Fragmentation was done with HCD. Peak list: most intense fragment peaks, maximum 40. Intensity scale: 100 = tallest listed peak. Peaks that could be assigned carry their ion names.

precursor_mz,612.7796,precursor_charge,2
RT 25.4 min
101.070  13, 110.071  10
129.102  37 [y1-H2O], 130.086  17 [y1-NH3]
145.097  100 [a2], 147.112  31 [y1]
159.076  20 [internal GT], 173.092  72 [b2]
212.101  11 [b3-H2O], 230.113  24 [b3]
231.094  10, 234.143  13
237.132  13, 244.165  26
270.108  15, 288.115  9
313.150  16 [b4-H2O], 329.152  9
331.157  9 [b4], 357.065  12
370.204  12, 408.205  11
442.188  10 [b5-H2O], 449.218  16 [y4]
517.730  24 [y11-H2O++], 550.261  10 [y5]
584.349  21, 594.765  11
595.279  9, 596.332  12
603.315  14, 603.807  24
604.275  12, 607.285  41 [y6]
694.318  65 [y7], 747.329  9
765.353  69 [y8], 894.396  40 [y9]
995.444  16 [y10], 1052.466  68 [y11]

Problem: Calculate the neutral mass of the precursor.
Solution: 1223.545 Da, calculated as (m/z − 1.00728) × 2.

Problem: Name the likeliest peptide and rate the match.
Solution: TAGTEASGTGNMK (0.99)